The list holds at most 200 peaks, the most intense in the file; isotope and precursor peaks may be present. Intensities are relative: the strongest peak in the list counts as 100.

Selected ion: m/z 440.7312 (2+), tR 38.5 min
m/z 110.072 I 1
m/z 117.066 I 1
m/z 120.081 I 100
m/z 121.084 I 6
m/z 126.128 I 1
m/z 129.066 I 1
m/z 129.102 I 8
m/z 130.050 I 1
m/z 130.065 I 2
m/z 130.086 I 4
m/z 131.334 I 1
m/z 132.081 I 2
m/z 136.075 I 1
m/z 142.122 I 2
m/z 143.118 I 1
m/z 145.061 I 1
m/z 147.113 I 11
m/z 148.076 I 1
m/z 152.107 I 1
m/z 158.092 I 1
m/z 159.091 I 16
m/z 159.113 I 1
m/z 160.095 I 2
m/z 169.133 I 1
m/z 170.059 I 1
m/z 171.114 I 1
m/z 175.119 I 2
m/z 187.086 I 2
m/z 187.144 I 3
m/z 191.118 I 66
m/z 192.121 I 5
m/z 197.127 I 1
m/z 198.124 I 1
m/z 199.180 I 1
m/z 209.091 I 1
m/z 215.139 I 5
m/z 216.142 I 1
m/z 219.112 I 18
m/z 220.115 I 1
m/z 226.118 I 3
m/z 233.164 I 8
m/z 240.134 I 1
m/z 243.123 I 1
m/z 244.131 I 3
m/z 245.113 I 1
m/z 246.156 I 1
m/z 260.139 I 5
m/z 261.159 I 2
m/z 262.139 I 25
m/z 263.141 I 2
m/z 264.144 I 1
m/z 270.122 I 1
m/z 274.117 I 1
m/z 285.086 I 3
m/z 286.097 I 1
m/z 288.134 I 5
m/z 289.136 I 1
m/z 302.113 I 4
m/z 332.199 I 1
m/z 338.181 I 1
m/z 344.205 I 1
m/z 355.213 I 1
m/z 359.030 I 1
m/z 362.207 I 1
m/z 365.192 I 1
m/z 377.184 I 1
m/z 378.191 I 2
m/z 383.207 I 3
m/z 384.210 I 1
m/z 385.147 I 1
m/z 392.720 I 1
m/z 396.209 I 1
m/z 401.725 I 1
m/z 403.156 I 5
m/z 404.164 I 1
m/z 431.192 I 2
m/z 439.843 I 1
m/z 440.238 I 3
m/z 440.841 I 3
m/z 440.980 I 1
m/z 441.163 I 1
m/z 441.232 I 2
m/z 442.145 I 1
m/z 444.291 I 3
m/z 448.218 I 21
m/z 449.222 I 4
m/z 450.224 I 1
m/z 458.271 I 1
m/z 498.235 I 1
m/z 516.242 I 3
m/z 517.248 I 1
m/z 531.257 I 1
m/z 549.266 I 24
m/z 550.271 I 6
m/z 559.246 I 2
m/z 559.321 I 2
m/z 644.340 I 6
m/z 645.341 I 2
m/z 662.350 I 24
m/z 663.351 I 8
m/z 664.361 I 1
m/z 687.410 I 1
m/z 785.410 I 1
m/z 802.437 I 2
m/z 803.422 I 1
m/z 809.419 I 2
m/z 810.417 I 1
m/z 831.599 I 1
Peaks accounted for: y1+ = 147.113 | y2+ = 262.139 | y3+ = 448.218 | y4+ = 549.266 | y5+ = 662.350 | y6+ = 809.419 | b2+ = 219.112 | b3+ = 332.199 | y1-H2O+ = 129.102 | y1-NH3+ = 130.086 | y2-H2O+ = 244.131 | y2-NH3+ = 245.113 | y3-NH3+ = 431.192 | y4-H2O+ = 531.257 | y5-H2O+ = 644.340 | y6-H2O++ = 396.209 | a2+ = 191.118 | int(LT-CO) = 187.144 | int(LT-H2O) = 197.127 | int(LT) = 215.139 | int(FL-CO) = 233.164 | int(TW-CO) = 260.139 | int(FL) = 261.159 | int(TW-H2O) = 270.122 | int(WD-CO) = 274.117 | int(TW) = 288.134 | int(WD) = 302.113 | int(FLT) = 362.207 | int(LTWD) = 516.242 | F immonium = 120.081 | W immonium = 159.091 | F immonium isotope = 121.084 | W immonium isotope = 160.095 | a2+ isotope = 192.121 | int(LT) isotope = 216.142 | b2+ isotope = 220.115 | y2+ isotope = 263.141 | y2+ 2nd isotope = 264.144 | int(TW) isotope = 289.136 | y3+ isotope = 449.222 | y3+ 2nd isotope = 450.224 | int(LTWD) isotope = 517.248 | y4+ isotope = 550.271 | y5-H2O+ isotope = 645.341 | y5+ isotope = 663.351 | y5+ 2nd isotope = 664.361 | y6+ isotope = 810.417
Interpretation: AFLTWDK
Posterior probability: 99%
PTMs: none; Calculated mass: 879.4491 Da; Error: -1.4 ppm; Share of listed intensity explained: 85%; Neutral mass: 879.448 Da

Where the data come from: Proteolytic enzyme: trypsin. Mass spectrometer: Q Exactive. Fragmentation method: HCD.